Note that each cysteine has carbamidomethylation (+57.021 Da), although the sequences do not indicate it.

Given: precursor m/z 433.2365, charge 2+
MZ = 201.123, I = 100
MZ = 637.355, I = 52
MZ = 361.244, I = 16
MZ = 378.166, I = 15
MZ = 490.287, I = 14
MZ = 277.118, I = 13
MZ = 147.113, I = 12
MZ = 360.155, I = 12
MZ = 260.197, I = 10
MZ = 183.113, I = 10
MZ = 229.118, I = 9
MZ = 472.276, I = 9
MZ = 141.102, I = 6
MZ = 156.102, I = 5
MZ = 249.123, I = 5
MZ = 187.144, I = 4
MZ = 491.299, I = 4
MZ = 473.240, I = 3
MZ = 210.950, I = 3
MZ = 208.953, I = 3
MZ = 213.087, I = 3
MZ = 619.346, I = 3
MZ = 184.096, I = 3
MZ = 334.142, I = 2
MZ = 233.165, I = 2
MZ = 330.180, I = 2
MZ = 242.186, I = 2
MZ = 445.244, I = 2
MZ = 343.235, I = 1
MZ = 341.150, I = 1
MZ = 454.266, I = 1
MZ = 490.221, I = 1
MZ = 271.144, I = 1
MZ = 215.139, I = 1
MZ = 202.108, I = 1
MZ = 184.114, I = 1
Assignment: DLFETLK [99%]
Molecular formula: C40H64N8O13; Monoisotopic mass: 864.4593 Da; Precursor mass error: -1.0 ppm; Intensity explained: 84%; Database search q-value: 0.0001; Precursor neutral mass: 864.458 Da; Residues the ladder does not order: D1-L2
Assignments: 147.113: y1, 187.144: int. TL-CO, 201.123: a2, 215.139: int. TL, 229.118: b2, 242.186: y2-H2O, 249.123: int. FE-CO, 260.197: y2, 277.118: int. FE, 343.235: y3-H2O, 360.155: int. FET-H2O, 361.244: y3, 378.166: int. FET, 472.276: y4-H2O, 490.287: y4, 619.346: y5-H2O, 637.355: y5

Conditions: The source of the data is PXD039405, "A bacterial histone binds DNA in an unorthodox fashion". The sample: organism: Bdellovibrio bacteriovorus; material: cells; extract: whole cell extract; method: Q Exactive, HCD, 120 min gradient. Digested with trypsin. Fragmentation by HCD.